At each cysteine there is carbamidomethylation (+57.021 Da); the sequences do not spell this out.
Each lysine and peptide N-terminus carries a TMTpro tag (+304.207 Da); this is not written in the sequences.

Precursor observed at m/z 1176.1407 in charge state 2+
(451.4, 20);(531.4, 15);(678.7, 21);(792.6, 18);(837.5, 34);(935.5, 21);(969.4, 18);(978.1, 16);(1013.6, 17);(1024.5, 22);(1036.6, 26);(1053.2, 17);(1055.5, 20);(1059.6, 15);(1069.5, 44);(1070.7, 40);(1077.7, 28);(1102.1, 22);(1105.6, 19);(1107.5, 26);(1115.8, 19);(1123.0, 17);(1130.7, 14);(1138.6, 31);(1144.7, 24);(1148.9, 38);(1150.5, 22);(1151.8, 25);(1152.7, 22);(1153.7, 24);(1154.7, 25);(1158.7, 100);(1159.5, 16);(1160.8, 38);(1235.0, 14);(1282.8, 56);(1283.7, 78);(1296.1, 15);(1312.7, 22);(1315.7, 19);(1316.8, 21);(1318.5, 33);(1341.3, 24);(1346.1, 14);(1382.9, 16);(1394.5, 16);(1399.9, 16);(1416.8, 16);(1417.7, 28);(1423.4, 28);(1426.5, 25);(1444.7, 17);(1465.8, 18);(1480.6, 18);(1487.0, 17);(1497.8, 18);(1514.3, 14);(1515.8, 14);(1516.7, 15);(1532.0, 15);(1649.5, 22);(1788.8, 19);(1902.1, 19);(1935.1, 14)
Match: NTNSTLTFVTMSGELK
Probability correct: 90%
Molecular formula: C90[13C]14H173N21[15N]4O33S
Precursor error: -1.3 ppm
Cleavages seen: 5 of 15
Source protein: Phenazine biosynthesis-like domain-containing protein 2 (Pbld2, Q9CXN7)
Taxon: Mus musculus
Assignments:
ion	m/z
y1	451.4
y5	837.5
b6	935.5
b7	1036.6
y7	1069.5
b9	1282.8
y9	1315.7
y10	1416.8
b11-NH3	1497.8

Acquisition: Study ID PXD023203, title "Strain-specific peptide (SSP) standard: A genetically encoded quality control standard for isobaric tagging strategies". The material is from Mus musculus. A TMTpro 16-plex reference sample built from liver proteomes of eight genetically divergent mouse strains serves as a standard to measure reporter-ion interference, using peptides carrying strain-specific missense variants. The same mixed standard was injected in triplicate with three acquisition methods (high-resolution MS2, SPS-MS3, real-time-search MS3), each with and without FAIMS ion mobility. Experimental condition: material: liver; mixed channels: liver from 8 mouse strains (129S1/SvImJ, A/J, C57BL/6J, CAST/EiJ, NOD/ShiLtJ, NZO/HlLtJ, PWK/PhJ, WSB/EiJ). Enzymatic digestion was performed using trypsin. Fragmentation was carried out by CID, with Orbitrap Eclipse as the instrument. Expect fragment mass errors of up to 0.5 m/z.